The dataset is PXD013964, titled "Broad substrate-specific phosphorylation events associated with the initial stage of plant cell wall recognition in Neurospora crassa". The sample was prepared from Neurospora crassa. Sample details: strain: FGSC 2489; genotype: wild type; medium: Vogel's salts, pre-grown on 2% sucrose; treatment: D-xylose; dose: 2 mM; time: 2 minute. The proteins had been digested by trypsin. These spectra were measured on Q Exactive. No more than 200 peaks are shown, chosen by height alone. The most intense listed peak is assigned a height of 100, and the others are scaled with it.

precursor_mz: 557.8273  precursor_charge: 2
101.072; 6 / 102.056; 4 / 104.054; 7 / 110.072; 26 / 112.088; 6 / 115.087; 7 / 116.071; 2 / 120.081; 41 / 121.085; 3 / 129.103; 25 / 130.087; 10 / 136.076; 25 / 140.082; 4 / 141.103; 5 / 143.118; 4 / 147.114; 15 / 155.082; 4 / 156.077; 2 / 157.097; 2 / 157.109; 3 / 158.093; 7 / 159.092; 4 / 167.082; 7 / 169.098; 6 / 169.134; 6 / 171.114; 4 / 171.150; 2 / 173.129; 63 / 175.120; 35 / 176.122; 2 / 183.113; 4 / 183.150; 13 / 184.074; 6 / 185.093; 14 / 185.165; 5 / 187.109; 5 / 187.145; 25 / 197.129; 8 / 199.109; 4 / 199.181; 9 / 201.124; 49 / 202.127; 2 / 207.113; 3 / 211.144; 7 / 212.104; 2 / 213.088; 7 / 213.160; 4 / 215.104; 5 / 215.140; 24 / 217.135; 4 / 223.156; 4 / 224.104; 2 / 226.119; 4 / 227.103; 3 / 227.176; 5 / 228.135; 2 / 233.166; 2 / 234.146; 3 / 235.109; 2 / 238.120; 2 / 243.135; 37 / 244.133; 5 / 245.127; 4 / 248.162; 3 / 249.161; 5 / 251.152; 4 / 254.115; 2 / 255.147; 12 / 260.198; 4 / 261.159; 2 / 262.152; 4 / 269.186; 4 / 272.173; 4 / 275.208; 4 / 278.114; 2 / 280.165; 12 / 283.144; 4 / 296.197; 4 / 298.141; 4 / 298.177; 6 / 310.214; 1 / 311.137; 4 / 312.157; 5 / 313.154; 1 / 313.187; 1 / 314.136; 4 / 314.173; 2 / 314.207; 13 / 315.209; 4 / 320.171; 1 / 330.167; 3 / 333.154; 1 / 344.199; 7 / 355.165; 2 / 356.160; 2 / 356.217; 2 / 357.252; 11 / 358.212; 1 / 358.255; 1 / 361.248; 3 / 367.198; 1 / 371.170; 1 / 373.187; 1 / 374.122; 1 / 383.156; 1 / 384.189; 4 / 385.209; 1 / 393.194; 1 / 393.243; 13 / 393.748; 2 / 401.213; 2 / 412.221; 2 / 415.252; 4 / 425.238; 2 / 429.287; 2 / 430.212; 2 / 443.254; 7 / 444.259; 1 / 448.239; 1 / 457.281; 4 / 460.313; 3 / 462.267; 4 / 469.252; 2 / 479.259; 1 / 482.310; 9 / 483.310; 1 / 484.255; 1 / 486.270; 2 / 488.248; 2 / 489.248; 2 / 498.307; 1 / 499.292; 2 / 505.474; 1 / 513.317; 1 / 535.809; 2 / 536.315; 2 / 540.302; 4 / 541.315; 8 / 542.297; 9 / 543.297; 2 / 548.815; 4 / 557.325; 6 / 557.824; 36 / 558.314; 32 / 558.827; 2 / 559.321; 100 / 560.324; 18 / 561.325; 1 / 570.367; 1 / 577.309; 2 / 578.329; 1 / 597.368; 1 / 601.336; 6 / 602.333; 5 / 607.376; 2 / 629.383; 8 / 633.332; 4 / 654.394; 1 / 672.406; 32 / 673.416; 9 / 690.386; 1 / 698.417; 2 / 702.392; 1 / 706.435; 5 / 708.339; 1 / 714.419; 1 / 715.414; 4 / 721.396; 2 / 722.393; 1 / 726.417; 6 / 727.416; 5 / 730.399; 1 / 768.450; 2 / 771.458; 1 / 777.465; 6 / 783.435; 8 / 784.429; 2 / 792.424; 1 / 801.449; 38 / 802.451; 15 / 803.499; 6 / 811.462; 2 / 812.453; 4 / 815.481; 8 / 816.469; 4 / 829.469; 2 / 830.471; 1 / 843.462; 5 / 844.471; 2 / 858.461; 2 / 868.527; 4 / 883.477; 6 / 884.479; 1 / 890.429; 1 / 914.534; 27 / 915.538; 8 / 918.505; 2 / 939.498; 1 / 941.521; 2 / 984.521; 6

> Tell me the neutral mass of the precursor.
1113.640 Da, which is the difference m/z − 1.00728 multiplied by 2.

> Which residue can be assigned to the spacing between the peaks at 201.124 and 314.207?
Observed difference: 113.083. Matching residue: leucine or isoleucine (L/I). Residue mass: 113.084.

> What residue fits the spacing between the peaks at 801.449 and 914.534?
Difference 113.085, in line with leucine or isoleucine (L/I) (residue mass 113.084).

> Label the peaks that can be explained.
175.12 -> y1; 262.15 -> y2; 462.27 -> y4; 280.17 -> y5(2+); 672.41 -> y6; 801.45 -> y7; 914.53 -> y8; 201.12 -> b2; 314.21 -> b3; 443.25 -> b4; 157.11 -> y1-H2O; 158.09 -> y1-NH3; 245.13 -> y2-NH3; 358.21 -> y3-NH3; 444.26 -> y4-H2O; 541.32 -> y5-H2O; 542.30 -> y5-NH3; 654.39 -> y6-H2O; 783.44 -> y7-H2O; 183.11 -> b2-H2O; 296.20 -> b3-H2O; 425.24 -> b4-H2O; 173.13 -> a2; 298.18 -> int(IPS); 356.22 -> int(LIE); 385.21 -> int(PSIS); 102.06 -> imm E; 112.09 -> imm R-NH3; 176.12 -> y1 M+1; 202.13 -> b2 M+1; 315.21 -> b3 M+1; 543.30 -> y5-NH3 M+1; 802.45 -> y7 M+1; 915.54 -> y8 M+1

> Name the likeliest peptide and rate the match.
  SLIEIPSISR - confident

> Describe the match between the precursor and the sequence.
Computed m/z 557.8270, giving +0.6 ppm error.

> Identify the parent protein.
Acetylornithine deacetylase (NCU02227, Q7S4G6), residues 68 to 77.

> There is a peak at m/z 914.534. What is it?
m/z 914.534 = y8; the last 8 residues (IEIPSISR), charge 1+.

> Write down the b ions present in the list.
b2, b3 and b4.